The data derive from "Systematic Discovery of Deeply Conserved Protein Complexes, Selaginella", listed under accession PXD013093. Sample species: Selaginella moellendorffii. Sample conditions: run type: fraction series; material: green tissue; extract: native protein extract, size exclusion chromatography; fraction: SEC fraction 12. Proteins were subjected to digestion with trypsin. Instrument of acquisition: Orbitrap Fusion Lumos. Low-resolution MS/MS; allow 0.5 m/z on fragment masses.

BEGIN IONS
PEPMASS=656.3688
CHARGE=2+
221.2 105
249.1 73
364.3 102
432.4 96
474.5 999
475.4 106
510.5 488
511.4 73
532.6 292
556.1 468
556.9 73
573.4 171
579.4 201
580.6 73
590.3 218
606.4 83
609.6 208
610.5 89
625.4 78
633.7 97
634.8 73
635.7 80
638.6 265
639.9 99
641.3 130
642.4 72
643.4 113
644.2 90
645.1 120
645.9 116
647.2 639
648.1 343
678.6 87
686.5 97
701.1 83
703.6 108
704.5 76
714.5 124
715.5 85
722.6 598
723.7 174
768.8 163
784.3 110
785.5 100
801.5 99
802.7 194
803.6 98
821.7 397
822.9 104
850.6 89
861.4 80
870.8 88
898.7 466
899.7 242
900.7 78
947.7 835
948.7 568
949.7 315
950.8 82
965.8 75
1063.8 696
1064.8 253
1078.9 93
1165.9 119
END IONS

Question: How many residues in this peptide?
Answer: Residues: 11.

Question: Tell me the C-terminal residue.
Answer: Lysine [K].

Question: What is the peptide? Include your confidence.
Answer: TFNQVLVYISK - high

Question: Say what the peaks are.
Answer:
y4 510.5
y5 609.6
y6 722.6
y7 821.7
y9 1063.8
y9++ 532.6
b2 249.1
b5 590.3
b6 703.6
b7 802.7
b8 965.8
b9 1078.9
b10 1165.9
b5-NH3 573.4
b6-NH3 686.5
b8-H2O 947.7
prec-H2O++ 647.2
y4 M+1 511.4
y5 M+1 610.5
y6 M+1 723.7
b7 M+1 803.6
y7 M+1 822.9
b8-H2O M+1 948.7
y9 M+1 1064.8